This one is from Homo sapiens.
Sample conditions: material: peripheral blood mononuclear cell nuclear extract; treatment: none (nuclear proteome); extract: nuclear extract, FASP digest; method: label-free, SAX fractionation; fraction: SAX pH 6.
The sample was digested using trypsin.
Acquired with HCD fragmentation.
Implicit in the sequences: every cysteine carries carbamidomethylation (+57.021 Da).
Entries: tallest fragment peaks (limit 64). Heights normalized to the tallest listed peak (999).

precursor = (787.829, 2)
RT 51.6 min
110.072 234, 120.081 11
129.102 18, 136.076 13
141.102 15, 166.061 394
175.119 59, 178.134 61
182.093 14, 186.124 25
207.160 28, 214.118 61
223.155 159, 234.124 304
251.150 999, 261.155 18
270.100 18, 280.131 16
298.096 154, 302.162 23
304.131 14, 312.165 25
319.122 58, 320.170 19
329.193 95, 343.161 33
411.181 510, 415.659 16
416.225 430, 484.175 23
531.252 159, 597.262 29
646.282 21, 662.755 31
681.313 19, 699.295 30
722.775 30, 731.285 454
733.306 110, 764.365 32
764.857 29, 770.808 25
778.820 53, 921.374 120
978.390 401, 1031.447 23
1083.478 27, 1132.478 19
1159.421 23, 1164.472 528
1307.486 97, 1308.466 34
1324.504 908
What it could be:
* IHCWGGMSDDSPGR | 0.99
PTMs: only the fixed ones
Formula: C64H95N21O22S2
Calculated mass: 1573.6402 Da
Matched intensity: 80%
Species: Homo sapiens
Observed mass: 1573.643 Da
Order taken from the database: G6-M7, P12-G13
Labelled peaks:
110.072 234 "H immonium", 120.081 11 "unassigned"
129.102 18 "unassigned", 136.076 13 "unassigned"
141.102 15 "unassigned", 166.061 394 "unassigned"
175.119 59 "y1", 178.134 61 "unassigned"
182.093 14 "unassigned", 186.124 25 "unassigned"
207.160 28 "unassigned", 214.118 61 "unassigned"
223.155 159 "a2", 234.124 304 "unassigned"
251.150 999 "b2", 261.155 18 "unassigned"
270.100 18 "int(HC-CO)", 280.131 16 "unassigned"
298.096 154 "int(HC)", 302.162 23 "unassigned"
304.131 14 "unassigned", 312.165 25 "y3-NH3"
319.122 58 "unassigned", 320.170 19 "unassigned"
329.193 95 "y3", 343.161 33 "unassigned"
411.181 510 "b3", 415.659 16 "unassigned"
416.225 430 "y4", 484.175 23 "int(HCW)"
531.252 159 "y5", 597.262 29 "b4"
646.282 21 "y6", 662.755 31 "y12 2+"
681.313 19 "unassigned", 699.295 30 "unassigned"
722.775 30 "y13-NH3 2+", 731.285 454 "y13 2+"
733.306 110 "y7", 764.365 32 "unassigned"
764.857 29 "unassigned", 770.808 25 "unassigned"
778.820 53 "precursor-H2O 2+", 921.374 120 "y9"
978.390 401 "y10", 1031.447 23 "unassigned"
1083.478 27 "unassigned", 1132.478 19 "unassigned"
1159.421 23 "b10", 1164.472 528 "y11"
1307.486 97 "y12-NH3", 1308.466 34 "unassigned"
1324.504 908 "y12"